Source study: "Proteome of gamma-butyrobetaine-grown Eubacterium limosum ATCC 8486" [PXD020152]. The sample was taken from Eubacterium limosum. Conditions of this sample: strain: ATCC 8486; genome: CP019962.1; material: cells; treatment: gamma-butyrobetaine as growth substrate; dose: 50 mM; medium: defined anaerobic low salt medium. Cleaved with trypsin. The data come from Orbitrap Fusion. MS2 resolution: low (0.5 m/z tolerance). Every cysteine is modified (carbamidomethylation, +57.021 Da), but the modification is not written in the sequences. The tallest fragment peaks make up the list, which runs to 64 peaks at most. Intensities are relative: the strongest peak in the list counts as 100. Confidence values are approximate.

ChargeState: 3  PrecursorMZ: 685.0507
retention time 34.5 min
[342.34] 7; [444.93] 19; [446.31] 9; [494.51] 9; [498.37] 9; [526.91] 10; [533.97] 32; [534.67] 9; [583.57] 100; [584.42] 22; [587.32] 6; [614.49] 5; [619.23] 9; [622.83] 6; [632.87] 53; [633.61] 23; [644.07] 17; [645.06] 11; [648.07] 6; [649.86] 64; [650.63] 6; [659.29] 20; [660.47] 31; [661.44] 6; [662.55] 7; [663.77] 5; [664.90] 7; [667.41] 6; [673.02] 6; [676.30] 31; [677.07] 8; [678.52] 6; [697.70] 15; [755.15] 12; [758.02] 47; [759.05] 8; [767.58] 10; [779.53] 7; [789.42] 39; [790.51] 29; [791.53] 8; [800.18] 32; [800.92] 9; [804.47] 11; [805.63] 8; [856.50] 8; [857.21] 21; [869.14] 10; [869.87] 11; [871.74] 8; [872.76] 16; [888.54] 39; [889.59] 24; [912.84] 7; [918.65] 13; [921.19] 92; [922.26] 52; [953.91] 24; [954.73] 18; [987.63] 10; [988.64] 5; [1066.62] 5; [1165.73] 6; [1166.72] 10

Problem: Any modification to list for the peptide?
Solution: No.

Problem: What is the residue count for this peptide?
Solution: 19 residues.

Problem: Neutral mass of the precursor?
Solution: 2052.130 Da, which is the difference m/z − 1.00728 multiplied by 3.

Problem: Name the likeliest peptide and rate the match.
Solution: VIELGRVPMAVVEDVEVAK (high)

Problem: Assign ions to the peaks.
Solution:
b3: 342.34
y8++: 444.93
y4: 446.31
y9++: 494.51
b9++: 498.37
b10++ or y15+++: 533.97
b11++: 583.57
y17+++: 614.49
b12++: 632.87
y12++: 644.07
y6: 660.47
y6 isotope: 661.44
b13++: 697.70
b14++: 755.15
b7: 767.58
y7: 789.42
y15++: 800.18
b15++: 804.47
y16++: 856.50
b16++: 869.14
y8: 888.54
y8 isotope: 889.59
b17++: 918.65
y17++: 921.19
b18++: 953.91
y9: 987.63
y9 isotope: 988.64
b10: 1066.62
b11: 1165.73

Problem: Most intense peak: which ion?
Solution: The peak at m/z 583.57 belongs to b11++, i.e. the first 11 residues (VIELGRVPMAV), charge 2+.

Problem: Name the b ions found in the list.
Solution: b3, b7, b9, b10, b11, b12, b13, b14, b15, b16, b17 and b18.